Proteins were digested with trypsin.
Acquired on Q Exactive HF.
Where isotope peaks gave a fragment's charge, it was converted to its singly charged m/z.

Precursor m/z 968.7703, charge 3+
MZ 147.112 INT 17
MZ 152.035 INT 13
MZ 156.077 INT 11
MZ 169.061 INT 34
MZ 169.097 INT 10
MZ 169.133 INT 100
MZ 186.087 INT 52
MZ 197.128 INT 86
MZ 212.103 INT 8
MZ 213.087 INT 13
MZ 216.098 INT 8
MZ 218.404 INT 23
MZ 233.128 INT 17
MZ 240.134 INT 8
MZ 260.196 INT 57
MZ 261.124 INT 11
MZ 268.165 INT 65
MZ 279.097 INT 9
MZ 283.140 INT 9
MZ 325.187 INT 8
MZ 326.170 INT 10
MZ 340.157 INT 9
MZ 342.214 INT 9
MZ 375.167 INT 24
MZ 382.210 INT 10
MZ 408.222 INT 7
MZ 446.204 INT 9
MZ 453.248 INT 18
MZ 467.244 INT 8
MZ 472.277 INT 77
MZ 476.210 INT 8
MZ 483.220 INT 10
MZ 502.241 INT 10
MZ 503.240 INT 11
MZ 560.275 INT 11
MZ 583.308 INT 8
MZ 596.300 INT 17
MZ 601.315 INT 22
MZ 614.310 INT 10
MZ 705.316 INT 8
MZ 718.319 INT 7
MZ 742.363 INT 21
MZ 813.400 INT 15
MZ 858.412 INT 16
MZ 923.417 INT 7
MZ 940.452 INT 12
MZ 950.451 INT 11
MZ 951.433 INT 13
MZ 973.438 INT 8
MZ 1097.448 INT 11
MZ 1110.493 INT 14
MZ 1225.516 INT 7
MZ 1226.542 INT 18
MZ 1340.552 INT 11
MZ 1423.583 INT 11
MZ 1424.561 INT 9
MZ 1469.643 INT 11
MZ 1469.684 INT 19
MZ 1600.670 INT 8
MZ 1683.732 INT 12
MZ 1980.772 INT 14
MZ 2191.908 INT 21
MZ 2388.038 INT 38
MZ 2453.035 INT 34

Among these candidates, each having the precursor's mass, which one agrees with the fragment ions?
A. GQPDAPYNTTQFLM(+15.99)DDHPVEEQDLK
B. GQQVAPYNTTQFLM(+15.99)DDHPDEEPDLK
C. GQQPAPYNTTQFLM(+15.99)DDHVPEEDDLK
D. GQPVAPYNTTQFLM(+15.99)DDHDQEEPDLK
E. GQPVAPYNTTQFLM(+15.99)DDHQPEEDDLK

D, i.e. GQPVAPYNTTQFLM(+15.99)DDHDQEEPDLK.

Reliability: confident, 99%
Fragment matches: y1 (147.112); b2-NH3 (169.061); b2 (186.087); y2 (260.196); int PVA (268.165); b3 (283.140); int QPV (325.187); int PDL (326.170); int PYN (375.167); b4 (382.210); int APYN (446.204); b5 (453.248); y4 (472.277); int PYNT (476.210); y5-H2O (583.308); y5 (601.315); int PYNTTQ (705.316); y7 (858.412); y8 (973.438); y9 (1110.493); y10 (1225.516); y20++ (1226.542); y11 (1340.552); y12-CH4SO (1423.583); y13 (1600.670); y14-CH4SO (1683.732); y18 (2191.908); y20-CH4SO (2388.038)